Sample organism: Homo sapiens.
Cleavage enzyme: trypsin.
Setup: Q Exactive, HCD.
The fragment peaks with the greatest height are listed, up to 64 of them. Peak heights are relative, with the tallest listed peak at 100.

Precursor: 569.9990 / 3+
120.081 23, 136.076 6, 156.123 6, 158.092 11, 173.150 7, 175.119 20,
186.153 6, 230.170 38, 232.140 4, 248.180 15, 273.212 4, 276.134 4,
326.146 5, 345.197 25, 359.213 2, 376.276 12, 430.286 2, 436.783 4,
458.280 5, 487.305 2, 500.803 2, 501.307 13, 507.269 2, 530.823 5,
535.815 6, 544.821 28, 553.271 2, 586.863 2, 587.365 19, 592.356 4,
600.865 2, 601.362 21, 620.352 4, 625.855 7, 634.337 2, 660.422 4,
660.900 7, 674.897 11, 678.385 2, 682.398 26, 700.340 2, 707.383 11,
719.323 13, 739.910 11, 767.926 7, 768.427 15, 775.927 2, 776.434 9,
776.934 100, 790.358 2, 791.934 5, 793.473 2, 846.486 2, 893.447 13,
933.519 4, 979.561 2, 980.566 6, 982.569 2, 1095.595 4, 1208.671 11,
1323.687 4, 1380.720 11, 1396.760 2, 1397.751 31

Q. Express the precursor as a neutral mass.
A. Mass (neutral) 1706.975 Da, computed as (m/z − 1.00728) × 3.

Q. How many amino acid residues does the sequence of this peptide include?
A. The peptide is 11 residues long.

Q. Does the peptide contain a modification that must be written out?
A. The answer is yes: a TMT 6/10/11-plex tag on the N-terminus and a TMT 6/10/11-plex tag on K3.

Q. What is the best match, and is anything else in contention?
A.
* (tmt)-DIK(tmt)GESLFQGR - firm

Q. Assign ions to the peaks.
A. 230.170 [cleaved tag], 544.821 [b6(2+)], 682.398 [y10(2+)], 345.197 [b1], 120.081 [immonium F], 601.362 [b7(2+)], 175.119 [y1], 501.307 [b5(2+)], 893.447 [y8], 674.897 [b8(2+)], 707.383 [y6], 158.092 [y1-17], 625.855 [y9(2+)], 535.815 [b6-18(2+)], 458.280 [b2], 592.356 [b7-18(2+)], 436.783 [b4(2+)], 232.140 [y2], 620.352 [y5], 507.269 [y4], 430.286 [a2]

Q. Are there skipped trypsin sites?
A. missed=1; after K3.

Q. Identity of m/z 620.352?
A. At m/z 620.352: y5, corresponding to the last 5 residues (LFQGR), charge 1+.

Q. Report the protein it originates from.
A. Tumor-associated calcium signal transducer 2 (TACSTD2, P09758), residues 229 to 239.